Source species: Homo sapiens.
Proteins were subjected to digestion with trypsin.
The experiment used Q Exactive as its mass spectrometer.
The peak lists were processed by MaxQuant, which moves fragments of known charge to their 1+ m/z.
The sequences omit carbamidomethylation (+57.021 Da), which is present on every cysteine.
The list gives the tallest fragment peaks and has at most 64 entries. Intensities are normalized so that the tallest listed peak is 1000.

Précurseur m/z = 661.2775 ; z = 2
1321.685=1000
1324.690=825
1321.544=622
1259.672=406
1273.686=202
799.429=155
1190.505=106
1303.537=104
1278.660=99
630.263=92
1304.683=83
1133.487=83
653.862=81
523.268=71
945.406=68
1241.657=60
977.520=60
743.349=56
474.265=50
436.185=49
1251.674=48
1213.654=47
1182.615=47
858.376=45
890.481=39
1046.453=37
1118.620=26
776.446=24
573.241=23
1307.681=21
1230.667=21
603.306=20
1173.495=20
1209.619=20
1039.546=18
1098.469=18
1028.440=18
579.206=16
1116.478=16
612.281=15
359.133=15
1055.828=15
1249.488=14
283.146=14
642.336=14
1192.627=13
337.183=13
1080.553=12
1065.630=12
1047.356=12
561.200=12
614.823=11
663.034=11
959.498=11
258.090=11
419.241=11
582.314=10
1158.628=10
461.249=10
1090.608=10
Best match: MGSTSDLGHCEK
How sure: good
Molecular formula: C51H84N16O21S2; Calculated mass: 1320.5438 Da; Share of listed intensity explained: 25%; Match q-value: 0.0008; Protein: Bifunctional phosphoribosylaminoimidazole carboxylase/phosphoribosylaminoimidazole succinocarboxamide synthetase (PAICS, P22234); Protein positions: 272-283; Species: Homo sapiens
Labelled peaks:
1321.685=1000 "unknown"
1324.690=825 "unknown"
1321.544=622 "precursor+"
1259.672=406 "unknown"
1273.686=202 "unknown"
799.429=155 "unknown"
1190.505=106 "y11+"
1303.537=104 "unknown"
1278.660=99 "unknown"
630.263=92 "y5+"
1304.683=83 "unknown"
1133.487=83 "y10+"
653.862=81 "unknown"
523.268=71 "unknown"
945.406=68 "y8+"
1241.657=60 "unknown"
977.520=60 "unknown"
743.349=56 "y6+"
474.265=50 "unknown"
436.185=49 "y3+"
1251.674=48 "unknown"
1213.654=47 "unknown"
1182.615=47 "unknown"
858.376=45 "y7+"
890.481=39 "unknown"
1046.453=37 "y9+"
1118.620=26 "unknown"
776.446=24 "unknown"
573.241=23 "y4+"
1307.681=21 "unknown"
1230.667=21 "unknown"
603.306=20 "unknown"
1173.495=20 "unknown"
1209.619=20 "unknown"
1039.546=18 "unknown"
1098.469=18 "unknown"
1028.440=18 "y9-H2O+"
579.206=16 "b6+"
1116.478=16 "unknown"
612.281=15 "unknown"
359.133=15 "b4-H2O+"
1055.828=15 "unknown"
1249.488=14 "unknown"
283.146=14 "unknown"
642.336=14 "unknown"
1192.627=13 "unknown"
337.183=13 "unknown"
1080.553=12 "unknown"
1065.630=12 "unknown"
1047.356=12 "unknown"
561.200=12 "b6-H2O+"
614.823=11 "unknown"
663.034=11 "unknown"
959.498=11 "unknown"
258.090=11 "b3-H2O+"
419.241=11 "unknown"
582.314=10 "unknown"
1158.628=10 "unknown"
461.249=10 "unknown"
1090.608=10 "unknown"